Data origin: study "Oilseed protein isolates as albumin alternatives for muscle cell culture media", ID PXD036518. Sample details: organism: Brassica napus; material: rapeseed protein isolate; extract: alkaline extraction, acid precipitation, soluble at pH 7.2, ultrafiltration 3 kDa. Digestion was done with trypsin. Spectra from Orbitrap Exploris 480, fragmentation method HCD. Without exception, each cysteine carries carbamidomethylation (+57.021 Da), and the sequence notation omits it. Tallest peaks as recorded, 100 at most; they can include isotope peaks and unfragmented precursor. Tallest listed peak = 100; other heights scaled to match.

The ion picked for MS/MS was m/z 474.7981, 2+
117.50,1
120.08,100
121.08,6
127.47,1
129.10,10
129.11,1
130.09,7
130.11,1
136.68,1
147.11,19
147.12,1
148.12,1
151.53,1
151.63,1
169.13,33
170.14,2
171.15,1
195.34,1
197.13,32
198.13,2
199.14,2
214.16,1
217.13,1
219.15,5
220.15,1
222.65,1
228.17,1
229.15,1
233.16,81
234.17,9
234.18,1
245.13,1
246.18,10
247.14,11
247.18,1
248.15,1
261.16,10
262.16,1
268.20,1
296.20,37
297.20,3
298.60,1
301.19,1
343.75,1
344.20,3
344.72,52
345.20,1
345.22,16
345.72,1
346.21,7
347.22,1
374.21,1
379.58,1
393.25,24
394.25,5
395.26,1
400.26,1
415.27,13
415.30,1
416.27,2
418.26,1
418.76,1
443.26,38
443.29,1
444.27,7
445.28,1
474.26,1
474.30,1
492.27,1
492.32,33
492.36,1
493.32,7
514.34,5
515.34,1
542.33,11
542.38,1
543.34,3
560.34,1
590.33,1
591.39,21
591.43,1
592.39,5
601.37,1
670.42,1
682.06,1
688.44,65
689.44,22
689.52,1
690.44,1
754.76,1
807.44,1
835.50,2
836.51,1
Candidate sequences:
1. LFPVVFVK - 0.99
Modified residues: none
Formula: C50H77N9O9
Intensity explained: 94%
Peak assignments: 120.08 (F immonium); 233.16 (a2); 688.44 (y6); 344.72 (y6^2+); 443.26 (internal FPVV); 296.20 (y5^2+); 169.13 (internal PV-CO); 492.32 (y4); 197.13 (internal PV); 393.25 (y3); 689.44 (y6 M+1); 591.39 (y5); 147.11 (y1); 345.22 (y6^2+ M+1); 542.33 (internal PVVFV); 247.14 (internal VF); 129.10 (y1-H2O); 246.18 (y2); 261.16 (b2); 234.17 (a2 M+1); 444.27 (internal FPVV M+1); 346.21 (internal VVF); 130.09 (y1-NH3); 493.32 (y4 M+1); 121.08 (F immonium M+1); 592.39 (y5 M+1); 219.15 (internal VF-CO); 394.25 (y3 M+1); 543.34 (internal PVVFV M+1); 344.20 (internal FPV); 835.50 (y7); 199.14 (internal VV); 170.14 (internal PV-CO M+1); 198.13 (internal PV M+1); 228.17 (y2-H2O); 262.16 (b2 M+1); 474.30 (y4-H2O); 418.26 (y7^2+); 347.22 (internal VVF M+1); 248.15 (internal VF M+1); 245.13 (internal FP); 445.28 (internal VVFV); 690.44 (y6 M+2); 836.51 (y7 M+1); 148.12 (y1 M+1); 217.13 (internal FP-CO); 171.15 (internal VV-CO); 345.20 (internal FPV M+1); 130.11 (y1-H2O M+1); 345.72 (y6^2+ M+2); 418.76 (y7^2+ M+1); 247.18 (y2 M+1); 220.15 (internal VF-CO M+1); 229.15 (y2-NH3)